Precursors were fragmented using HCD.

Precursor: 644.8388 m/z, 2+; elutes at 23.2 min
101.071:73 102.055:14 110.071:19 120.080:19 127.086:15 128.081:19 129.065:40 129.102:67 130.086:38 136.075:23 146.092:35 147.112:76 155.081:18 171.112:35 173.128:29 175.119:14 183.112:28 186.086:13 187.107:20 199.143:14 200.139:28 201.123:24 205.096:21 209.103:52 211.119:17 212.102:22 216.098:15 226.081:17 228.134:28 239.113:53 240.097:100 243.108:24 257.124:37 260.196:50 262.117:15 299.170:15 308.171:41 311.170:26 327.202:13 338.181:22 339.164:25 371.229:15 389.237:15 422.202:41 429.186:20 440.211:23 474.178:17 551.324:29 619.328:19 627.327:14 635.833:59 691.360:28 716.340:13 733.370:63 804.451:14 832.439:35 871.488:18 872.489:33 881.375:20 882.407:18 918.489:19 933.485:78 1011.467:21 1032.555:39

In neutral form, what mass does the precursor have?
1287.663 Da. Working: subtract the proton mass 1.00728 from the m/z, then multiply by 2.

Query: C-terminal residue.
Lysine, i.e. K.

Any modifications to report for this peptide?
No modifications to list.

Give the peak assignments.
y1 +K 147.112 | y2 +L 260.196 | y3 +E 389.237 | y5 +TE 619.328 | y6 +N 733.370 | y7 +V 832.439 | y8 +T 933.485 | y9 +V 1032.555 | b2 +QQ 257.124 | y1-H2O 129.102 | y1-NH3 130.086 | y3-H2O 371.229 | y6-NH3 716.340 | b2-H2O 239.113 | b2-NH3 240.097 | b3-H2O 338.181 | b3-NH3 339.164 | b4-NH3 440.211 | b9-H2O 1011.467 | a1 101.071 | parent-H2O^2 635.833 | VT-CO internal 173.128 | VT-H2O internal 183.112 | QV-CO internal 200.139 | VT internal 201.123 | NT internal 216.098 | QV internal 228.134 | NTEE internal 474.178 | E immonium 102.055

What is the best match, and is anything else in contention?
1. QQVTVNTEELK (confident)

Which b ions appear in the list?
b2.